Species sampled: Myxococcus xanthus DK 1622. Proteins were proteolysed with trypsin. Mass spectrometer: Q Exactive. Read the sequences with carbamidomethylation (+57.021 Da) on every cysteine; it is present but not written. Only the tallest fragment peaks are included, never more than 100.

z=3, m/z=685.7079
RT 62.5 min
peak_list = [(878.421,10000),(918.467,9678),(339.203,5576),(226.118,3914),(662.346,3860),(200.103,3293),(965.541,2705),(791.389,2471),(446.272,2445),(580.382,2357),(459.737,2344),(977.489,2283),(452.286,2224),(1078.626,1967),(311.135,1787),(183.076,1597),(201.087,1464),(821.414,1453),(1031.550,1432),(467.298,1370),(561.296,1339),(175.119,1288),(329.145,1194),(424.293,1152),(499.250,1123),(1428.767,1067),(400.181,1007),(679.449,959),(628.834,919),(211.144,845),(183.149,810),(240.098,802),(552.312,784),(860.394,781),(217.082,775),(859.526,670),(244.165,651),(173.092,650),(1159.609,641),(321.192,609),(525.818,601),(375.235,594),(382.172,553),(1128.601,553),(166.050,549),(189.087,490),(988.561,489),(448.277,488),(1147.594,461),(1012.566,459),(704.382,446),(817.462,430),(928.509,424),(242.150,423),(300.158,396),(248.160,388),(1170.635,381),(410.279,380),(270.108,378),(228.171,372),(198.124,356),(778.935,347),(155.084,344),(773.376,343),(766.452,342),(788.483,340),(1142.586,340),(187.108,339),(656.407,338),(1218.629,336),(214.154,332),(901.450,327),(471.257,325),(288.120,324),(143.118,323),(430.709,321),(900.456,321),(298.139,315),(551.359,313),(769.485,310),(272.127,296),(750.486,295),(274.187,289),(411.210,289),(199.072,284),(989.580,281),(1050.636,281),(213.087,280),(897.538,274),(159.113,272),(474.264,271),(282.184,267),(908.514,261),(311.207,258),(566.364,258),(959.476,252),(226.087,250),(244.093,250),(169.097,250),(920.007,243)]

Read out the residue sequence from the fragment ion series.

Precursor (3+) at m/z 685.7079: neutral mass 2054.102 Da.

y ions: C-terminus first, starting mass water plus a proton (19.018):
y1 175.119: +156.101 = R
y2 274.187: +99.068 = V
y3 375.235: +101.048 = T
y4 446.272: +71.037 = A
y5 561.296: +115.024 = D
y6 662.346: +101.050 = T
y7 791.389: +129.043 = E
y8 878.421: +87.032 = S
y9 977.489: +99.068 = V
y11 1147.594: +170.105 = a gap that could be A + V, or G + L/I
y12 1218.629: +71.035 = A
y14 1428.767: +210.138 = a gap that could be L/I + P
Remaining mass between the last y ion and MH+: 626.34 = unidentified residues

Reading the b ions from the N-terminus, with a proton (1.007) as the start:
b2 200.103: +199.096 = a gap that could be A + Q
b3 329.145: +129.042 = E
b4 400.181: +71.036 = A
b5 499.250: +99.069 = V
b 908.514: +409.264 = unidentified residues
b 965.541: +57.027 = G
b 1078.626: +113.085 = L/I

Joining the ladders at b 499.250 and y 1428.767: 128.10 = K

Reading, N- to C-terminus: (199.096 Da)EAVK(210.138 Da)AGLVSETDATVR (unresolved stretches are given as masses). Read L as L or I.

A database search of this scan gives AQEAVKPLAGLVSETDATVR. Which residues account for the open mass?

- AQ: calculated 199.096, observed 199.096
- PL: calculated 210.137, observed 210.138
Calculated mass 2054.101 Da; observed 2054.102 Da.

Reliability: 99%
Fragment assignments: 159.113 -> internal VS-28; 169.097 -> internal VS-18; 173.092 -> internal AT; 175.119 -> y1; 183.076 -> b2-17; 187.108 -> internal VS; 189.087 -> internal SE-28; 199.072 -> internal SE-18; 200.103 -> b2; 201.087 -> internal EA; 217.082 -> internal SE; 228.171 -> internal VK; 242.150 -> internal LAG; 270.108 -> internal TDA-18; 274.187 -> y2; 288.120 -> internal TDA; 311.135 -> b3-18; 329.145 -> b3; 375.235 -> y3; 382.172 -> b4-18; 400.181 -> b4; 410.279 -> internal KPLA; 430.709 -> y8-18^2+; 446.272 -> y4; 471.257 -> a5; 474.264 -> b10-18^2+; 499.250 -> b5; 561.296 -> y5; 662.346 -> y6; 773.376 -> y7-18; 778.935 -> y15^2+; 791.389 -> y7; 878.421 -> y8; 908.514 -> b9; 928.509 -> y18^2+; 959.476 -> y9-18; 965.541 -> b10; 977.489 -> y9; 1050.636 -> a11; 1078.626 -> b11; 1147.594 -> y11; 1218.629 -> y12; 1428.767 -> y14
Probably mixed in: IPQLPPGDYTLR, charge 2, m/z 685.38; its peaks: 211.144 -> b2; 339.203 -> b3; 452.286 -> b4; 552.312 -> y4; 821.414 -> y7; 918.467 -> y8; 1031.550 -> y9; 1159.609 -> y10